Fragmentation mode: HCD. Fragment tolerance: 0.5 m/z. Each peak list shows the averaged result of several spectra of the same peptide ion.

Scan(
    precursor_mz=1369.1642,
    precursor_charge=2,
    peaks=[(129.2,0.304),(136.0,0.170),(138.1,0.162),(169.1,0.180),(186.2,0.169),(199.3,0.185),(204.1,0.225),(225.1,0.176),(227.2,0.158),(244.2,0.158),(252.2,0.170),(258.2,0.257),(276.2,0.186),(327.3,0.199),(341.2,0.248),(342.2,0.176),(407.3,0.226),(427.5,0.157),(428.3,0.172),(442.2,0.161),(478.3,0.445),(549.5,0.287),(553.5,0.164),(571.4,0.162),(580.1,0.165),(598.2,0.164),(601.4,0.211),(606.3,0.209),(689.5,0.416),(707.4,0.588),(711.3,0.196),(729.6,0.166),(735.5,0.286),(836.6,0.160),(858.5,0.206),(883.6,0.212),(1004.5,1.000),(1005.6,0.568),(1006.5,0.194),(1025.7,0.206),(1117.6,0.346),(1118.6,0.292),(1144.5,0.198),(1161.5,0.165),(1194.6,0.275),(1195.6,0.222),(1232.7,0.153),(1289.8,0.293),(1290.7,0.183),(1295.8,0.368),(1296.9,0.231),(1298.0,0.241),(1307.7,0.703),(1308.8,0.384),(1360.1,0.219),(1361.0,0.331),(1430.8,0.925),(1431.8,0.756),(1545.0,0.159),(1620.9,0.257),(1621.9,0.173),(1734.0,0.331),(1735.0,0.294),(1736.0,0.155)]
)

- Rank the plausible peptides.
  KGTSTMTPENFLPTDIPATWAAMEK
Assignment confidence: 0.99
Also possible: none

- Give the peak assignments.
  [(276.2, "y(2)"), (407.3, "y(3)"), (478.3, "y(4)"), (549.5, "y(5)"), (735.5, "y(6)"), (836.6, "y(7)"), (1004.5, "y(9)"), (1117.6, "y(10)"), (1232.7, "y(11)"), (1430.8, "y(13)"), (186.2, "b(2)"), (606.3, "b(6)"), (707.4, "b(7)"), (1194.6, "b(11)"), (1307.7, "b(12)"), (1620.9, "b(15)"), (1734.0, "b(16)"), (129.2, "y(1)-H2O"), (258.2, "y(2)-H2O"), (169.1, "b(2)-NH3"), (689.5, "b(7)-H2O"), (1289.8, "b(12)-H2O"), (1360.1, "p-H2O(2+)"), (1005.6, "y(9) 13C"), (1118.6, "y(10) 13C"), (1195.6, "b(11) 13C"), (1308.8, "b(12) 13C"), (1431.8, "y(13) 13C"), (1621.9, "b(15) 13C"), (1735.0, "b(16) 13C")]

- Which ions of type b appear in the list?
  b2, b6, b7, b11, b12, b15 and b16.

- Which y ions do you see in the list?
  y2, y3, y4, y5, y6, y7, y9, y10, y11 and y13.

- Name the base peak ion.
  m/z 1004.5 = y(9); the last 9 residues (PATWAAMEK), charge 1+.